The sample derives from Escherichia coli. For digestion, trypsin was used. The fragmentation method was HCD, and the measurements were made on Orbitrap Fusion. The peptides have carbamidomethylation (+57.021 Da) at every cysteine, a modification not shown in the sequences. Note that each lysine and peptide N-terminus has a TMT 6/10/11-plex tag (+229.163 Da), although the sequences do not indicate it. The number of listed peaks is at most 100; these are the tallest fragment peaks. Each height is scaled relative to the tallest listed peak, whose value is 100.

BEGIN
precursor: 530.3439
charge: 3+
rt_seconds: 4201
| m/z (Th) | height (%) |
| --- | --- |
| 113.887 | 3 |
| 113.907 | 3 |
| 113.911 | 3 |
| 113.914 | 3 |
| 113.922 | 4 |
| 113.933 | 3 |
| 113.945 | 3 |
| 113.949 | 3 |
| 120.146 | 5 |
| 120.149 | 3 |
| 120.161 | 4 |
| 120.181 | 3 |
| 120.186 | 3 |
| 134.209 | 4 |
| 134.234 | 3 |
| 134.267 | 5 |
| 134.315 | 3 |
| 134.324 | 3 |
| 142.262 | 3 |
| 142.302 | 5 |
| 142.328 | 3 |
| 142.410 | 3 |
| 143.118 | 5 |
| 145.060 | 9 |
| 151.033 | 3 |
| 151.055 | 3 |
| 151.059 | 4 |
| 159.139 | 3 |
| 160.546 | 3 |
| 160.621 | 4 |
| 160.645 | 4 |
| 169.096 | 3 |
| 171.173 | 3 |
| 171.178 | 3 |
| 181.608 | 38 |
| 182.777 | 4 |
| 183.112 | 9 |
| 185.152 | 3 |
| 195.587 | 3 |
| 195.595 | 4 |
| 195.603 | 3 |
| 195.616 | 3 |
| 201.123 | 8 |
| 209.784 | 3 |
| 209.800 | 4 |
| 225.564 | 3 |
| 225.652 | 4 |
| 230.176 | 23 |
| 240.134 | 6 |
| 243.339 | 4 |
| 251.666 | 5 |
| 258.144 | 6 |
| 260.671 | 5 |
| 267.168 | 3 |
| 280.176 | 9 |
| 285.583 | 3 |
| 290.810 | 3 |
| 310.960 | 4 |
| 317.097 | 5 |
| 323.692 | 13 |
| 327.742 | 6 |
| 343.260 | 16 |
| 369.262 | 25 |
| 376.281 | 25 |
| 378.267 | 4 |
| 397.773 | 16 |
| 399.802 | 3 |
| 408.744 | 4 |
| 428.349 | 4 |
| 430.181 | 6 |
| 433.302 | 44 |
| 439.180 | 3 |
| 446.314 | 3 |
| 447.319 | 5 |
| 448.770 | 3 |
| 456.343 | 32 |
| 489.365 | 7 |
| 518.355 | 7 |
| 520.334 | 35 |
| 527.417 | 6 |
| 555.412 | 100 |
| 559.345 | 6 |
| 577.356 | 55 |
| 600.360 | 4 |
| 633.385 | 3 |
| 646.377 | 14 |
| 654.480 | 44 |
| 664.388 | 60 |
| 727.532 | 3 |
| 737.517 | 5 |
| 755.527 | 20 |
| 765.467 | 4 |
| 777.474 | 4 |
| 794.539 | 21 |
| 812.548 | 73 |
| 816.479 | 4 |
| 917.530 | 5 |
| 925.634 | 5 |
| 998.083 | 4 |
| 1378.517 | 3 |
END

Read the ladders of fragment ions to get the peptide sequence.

Since the precursor at m/z 530.3439 has charge 3+, its neutral mass is 1588.010 Da.

y ladder, read from the C-terminal end, beginning with water plus a proton (19.018):
y1 376.281: +357.263 = K(+229.16)
y2 433.302: +57.021 = G
y3 520.334: +87.032 = S
y4 577.356: +57.022 = G
y5 664.388: +87.032 = S
y6 777.474: +113.086 = L/I
Taking the last y ion from MH+ leaves 811.54 = a stretch that the mass alone does not identify

b ions, from the N-terminus, starting at a proton (1.007):
b1 343.260: +342.253 = L/I with the terminal +229.16
b2 456.343: +113.083 = L/I
b3 555.412: +99.069 = V
b4 654.480: +99.068 = V
b5 755.527: +101.047 = T
b6 812.548: +57.021 = G
b7 925.634: +113.086 = L/I

The assignment is LIVVTGLSGSGK, and calculation gives its mass as 1587.997 Da. The steps do not tell L from I, so the letters chosen there are not shown by the ladders.

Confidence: 99%
Labelled peaks:
ion	m/z
b3	555.412
b6	812.548
y5	664.388
y4	577.356
b4	654.480
y2	433.302
y3	520.334
b2	456.343
y1	376.281
b6-H2O	794.539
b5	755.527
b1	343.260
y5-H2O	646.377
y5-H2O²⁺	323.692
y4-H2O²⁺	280.176
y4-H2O	559.345
a3	527.417
y3-H2O²⁺	251.666
y3²⁺	260.671
b5-H2O	737.517
y8-H2O	917.530
b7	925.634
y6	777.474
y7-H2O	816.479
y7-H2O²⁺	408.744
a2	428.349
a5	727.532